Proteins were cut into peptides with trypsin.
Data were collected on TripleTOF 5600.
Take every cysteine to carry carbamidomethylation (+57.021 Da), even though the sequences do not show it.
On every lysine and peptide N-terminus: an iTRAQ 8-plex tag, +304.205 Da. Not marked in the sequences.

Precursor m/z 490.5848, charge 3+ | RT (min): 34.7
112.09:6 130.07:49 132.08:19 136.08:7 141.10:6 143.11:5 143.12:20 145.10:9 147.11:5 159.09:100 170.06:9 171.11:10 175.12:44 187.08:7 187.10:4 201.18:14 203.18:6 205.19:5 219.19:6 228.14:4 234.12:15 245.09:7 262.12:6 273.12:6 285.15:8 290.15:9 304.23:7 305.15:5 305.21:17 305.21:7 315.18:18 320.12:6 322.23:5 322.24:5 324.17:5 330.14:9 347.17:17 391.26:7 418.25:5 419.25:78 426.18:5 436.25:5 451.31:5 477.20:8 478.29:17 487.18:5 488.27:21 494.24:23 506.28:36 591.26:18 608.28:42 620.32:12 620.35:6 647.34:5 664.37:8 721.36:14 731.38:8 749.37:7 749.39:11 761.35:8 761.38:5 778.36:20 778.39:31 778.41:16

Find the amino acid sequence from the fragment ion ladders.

Neutral mass 1468.733 Da (precursor m/z 490.5848, 3+).

y series, reading in from the C-terminus, initial value water plus a proton (19.018):
y1 175.12: +156.10 = R
y2 290.15: +115.03 = D
y3 347.17: +57.02 = G
y4 494.24: +147.07 = F
y5 608.28: +114.04 = N
y6 721.36: +113.08 = L/I
y7 778.39: +57.03 = G
How far from the last y ion to MH+? 691.35 = an unresolved gap

Series: b; read from: N-terminus; start: a proton (1.007):
b1 419.25: +418.24 = N with the terminal +304.21
b2 506.28: +87.03 = S
b4 749.39: +243.11 = a gap that fits G + W (order open)

The complement of y 778.39 lies 186.08 from b 506.28: W

Spectrum assigned to NSWGLNFGDR (calc. 1468.737 Da). Telling L from I takes more than these masses.

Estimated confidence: very high, 99%
Fragment matches:
ion	m/z
imm. W	159.09
b1	419.25
y1	175.12
y5	608.28
b2	506.28
y7	778.39
y4	494.24
b2-H2O	488.27
GL-CO internal	143.12
y5-NH3	591.26
a2	478.29
y3	347.17
NF-CO internal	234.12
y6	721.36
b4	749.39
GL internal	171.11
y3-NH3	330.14
y2	290.15
y4-NH3	477.20
b4-H2O	731.38
y7-NH3	761.35
GLN internal	285.15
a3	664.37
whole tag	305.21
a1	391.26
FGD internal	320.12
NF internal	262.12